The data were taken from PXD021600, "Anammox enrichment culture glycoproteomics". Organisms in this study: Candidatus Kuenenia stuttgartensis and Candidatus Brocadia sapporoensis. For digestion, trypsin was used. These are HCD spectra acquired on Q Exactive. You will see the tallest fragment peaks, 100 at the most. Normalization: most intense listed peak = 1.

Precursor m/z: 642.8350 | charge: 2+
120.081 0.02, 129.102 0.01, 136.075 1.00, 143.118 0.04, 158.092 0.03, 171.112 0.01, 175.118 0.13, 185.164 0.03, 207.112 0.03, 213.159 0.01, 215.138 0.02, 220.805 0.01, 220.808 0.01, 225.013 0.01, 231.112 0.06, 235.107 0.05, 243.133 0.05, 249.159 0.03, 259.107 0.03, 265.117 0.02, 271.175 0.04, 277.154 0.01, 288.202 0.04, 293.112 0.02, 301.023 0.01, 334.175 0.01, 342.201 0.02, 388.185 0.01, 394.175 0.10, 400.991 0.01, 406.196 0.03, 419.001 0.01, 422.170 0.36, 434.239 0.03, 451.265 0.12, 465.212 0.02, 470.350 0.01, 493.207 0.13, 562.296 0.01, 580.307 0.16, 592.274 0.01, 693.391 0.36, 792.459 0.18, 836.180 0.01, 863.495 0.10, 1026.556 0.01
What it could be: {"[-17.0265]-QFYAVIEYLR": 0.99}
Modifications: cyclisation to pyroglutamate on the N-terminus; Elemental formula: C63H89N13O16; Calculated mass: 1283.6550 Da; Precursor mass error: +0.3 ppm; Share of listed intensity explained: 97%; Bonds covered: 8 of 9; Protein: Hypothetical (Diheme) protein (KsCSTR_07890, Q1PZE6); Residues: 304-313; Protein's organism: Kuenenia stuttgartiensis; Precursor neutral mass: 1283.655 Da
Peak annotations: y_1 (175.118), y_2 (288.202), y_3 (451.265), y_4 (580.307), y_5 (693.391), y_6 (792.459), y_7 (863.495), y_8 (1026.556), b_2 (259.107), b_3 (422.170), b_4 (493.207), b_5 (592.274), y_1-NH3 (158.092), y_2-NH3 (271.175), y_3-NH3 (434.239), y_4-H2O (562.296), a_2 (231.112), a_3 (394.175), a_4 (465.212), internal AV-CO (143.118), internal AV (171.112), internal VI-CO (185.164), internal YA-CO (207.112), internal VI (213.159), internal IE-CO (215.138), internal YA (235.107), internal IE (243.133), internal YL-CO (249.159), internal EY-CO (265.117), internal YL (277.154), internal EY (293.112), internal YAV (334.175), internal VIE (342.201), internal IEY-H2O (388.185), internal IEY (406.196), F immonium (120.081), Y immonium (136.075)